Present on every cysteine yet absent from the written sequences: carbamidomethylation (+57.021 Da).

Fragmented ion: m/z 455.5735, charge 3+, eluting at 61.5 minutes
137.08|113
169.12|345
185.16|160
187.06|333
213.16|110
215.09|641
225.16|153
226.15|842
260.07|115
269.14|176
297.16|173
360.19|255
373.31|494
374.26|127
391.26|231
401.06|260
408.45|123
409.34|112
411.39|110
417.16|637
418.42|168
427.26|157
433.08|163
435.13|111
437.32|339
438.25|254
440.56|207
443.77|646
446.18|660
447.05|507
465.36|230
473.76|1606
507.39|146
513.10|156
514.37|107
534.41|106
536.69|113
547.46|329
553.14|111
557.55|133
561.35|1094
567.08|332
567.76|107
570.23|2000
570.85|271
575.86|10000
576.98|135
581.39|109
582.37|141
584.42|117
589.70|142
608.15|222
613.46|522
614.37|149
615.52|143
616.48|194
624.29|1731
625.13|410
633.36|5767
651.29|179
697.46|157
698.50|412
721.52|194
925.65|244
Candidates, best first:
1) VDGFLNHQIDAK[Label:13C(6)15N(2)] (99%)
Modified residues: a heavy SILAC label on K12; Theoretical neutral mass: 1363.6976 Da; Intensity explained: 68%; Cleavages seen: 6 of 11; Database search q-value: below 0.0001; Protein: Xanthine phosphoribosyltransferase (xpt, A6QE68); Location: 22-33; Species: Staphylococcus aureus; Precursor neutral mass: 1363.699 Da; Stretches of unproven order: L5-N6, H7-D10, A11-K12
Peak assignments: 187.06 a2, 215.09 b2, 226.15 y2, 360.19 y6 2+, 437.32 y4-NH3, 473.76 y8 2+, 547.46 y9 2+, 561.35 b10-H2O 2+, 570.23 b10 2+, 575.86 y10 2+, 624.29 y11-H2O 2+, 633.36 y11 2+

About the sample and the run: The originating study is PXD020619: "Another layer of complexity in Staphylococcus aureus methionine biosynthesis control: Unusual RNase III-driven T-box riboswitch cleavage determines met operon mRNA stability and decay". The specimen is from Staphylococcus aureus subsp. aureus str. Newman. For digestion, trypsin was used. Fragment ions were generated by CID. Expect fragment mass errors of up to 0.5 m/z.